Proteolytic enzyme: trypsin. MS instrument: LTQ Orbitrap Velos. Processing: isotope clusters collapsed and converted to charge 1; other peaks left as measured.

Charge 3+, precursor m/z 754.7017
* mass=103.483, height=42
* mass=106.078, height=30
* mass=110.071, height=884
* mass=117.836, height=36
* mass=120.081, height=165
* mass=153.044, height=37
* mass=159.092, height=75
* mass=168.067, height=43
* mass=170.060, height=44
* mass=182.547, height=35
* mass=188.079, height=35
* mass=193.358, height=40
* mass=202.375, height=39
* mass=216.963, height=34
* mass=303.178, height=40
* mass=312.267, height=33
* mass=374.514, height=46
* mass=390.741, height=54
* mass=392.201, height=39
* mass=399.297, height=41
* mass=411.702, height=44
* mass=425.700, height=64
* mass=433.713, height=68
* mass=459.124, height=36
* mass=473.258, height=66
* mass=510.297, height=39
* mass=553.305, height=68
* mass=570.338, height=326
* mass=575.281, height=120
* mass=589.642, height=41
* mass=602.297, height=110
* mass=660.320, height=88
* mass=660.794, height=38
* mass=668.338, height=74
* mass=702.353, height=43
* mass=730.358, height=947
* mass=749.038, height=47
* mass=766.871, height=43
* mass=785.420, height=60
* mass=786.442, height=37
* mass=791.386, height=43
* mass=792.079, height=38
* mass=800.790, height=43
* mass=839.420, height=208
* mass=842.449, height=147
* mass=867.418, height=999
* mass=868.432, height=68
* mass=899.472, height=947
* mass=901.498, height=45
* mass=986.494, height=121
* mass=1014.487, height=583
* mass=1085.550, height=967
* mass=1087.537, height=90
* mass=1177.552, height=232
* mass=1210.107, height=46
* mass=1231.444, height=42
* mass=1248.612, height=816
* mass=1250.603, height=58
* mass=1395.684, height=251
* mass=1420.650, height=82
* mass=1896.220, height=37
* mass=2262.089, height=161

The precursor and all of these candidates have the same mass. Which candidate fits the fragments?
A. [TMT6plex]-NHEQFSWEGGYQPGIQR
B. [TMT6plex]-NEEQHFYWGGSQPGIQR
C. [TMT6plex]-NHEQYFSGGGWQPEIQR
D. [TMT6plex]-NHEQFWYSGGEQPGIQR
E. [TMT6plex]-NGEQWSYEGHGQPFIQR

B
b and y ions matched: 2 for A, 15 for B, 1 for C, 2 for D and 1 for E.

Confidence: 0.99
Fragment assignments:
- 303.178: y2
- 570.338: y5
- 842.449: y8
- 899.472: y9
- 1085.550: y10
- 1248.612: y11
- 1395.684: y12
- 766.871: y13++
- 473.258: b2
- 602.297: b3
- 730.358: b4
- 867.418: b5
- 1014.487: b6
- 1177.552: b7
- 1420.650: b9
- 553.305: y5-NH3
- 425.700: b5-NH3++
- 839.420: a5
- 986.494: a6
- 2262.089: precursor
- 110.071: Imm-H
- 120.081: Imm-F
- 159.092: Imm-W